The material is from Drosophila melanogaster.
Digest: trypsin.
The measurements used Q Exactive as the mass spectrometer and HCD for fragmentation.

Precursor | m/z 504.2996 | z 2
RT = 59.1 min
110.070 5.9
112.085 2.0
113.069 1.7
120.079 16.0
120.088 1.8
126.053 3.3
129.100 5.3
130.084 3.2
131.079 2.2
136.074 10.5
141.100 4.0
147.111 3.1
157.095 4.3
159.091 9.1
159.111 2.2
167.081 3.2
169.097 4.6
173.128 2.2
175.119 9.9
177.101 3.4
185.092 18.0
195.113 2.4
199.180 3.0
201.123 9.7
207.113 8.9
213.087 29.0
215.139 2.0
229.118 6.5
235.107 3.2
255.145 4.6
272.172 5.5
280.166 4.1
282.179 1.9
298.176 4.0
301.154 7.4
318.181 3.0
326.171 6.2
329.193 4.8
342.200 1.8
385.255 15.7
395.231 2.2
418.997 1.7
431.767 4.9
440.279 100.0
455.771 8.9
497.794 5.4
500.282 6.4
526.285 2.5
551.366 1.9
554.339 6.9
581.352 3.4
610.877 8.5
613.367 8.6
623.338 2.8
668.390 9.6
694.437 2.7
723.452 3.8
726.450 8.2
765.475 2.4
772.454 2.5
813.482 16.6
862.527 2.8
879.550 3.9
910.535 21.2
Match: PPSLLDLPR
Estimated confidence: 99%
PTMs: none
Chemical formula: C46H78N12O13
Calculated monoisotopic mass: 1006.5811 Da
Mass error: +3.5 ppm
Intensity explained: 28%
Bond coverage: 8 of 8
Termini: one end was not made by the enzyme
Order not fixed by the main ion series: none
Fragment ions:
mz,ion
175.119,y1
177.101,b2-H2O
195.113,b2
255.145,y2-NH3
272.172,y2
280.166,int. PSL-H2O
298.176,int. PSL
326.171,int. DLP
342.200,int. LLD
385.255,y3
395.231,b4
455.771,y8++
500.282,y4
526.285,int. PSLLD
613.367,y5
623.338,b6
726.450,y6
813.482,y7
910.535,y8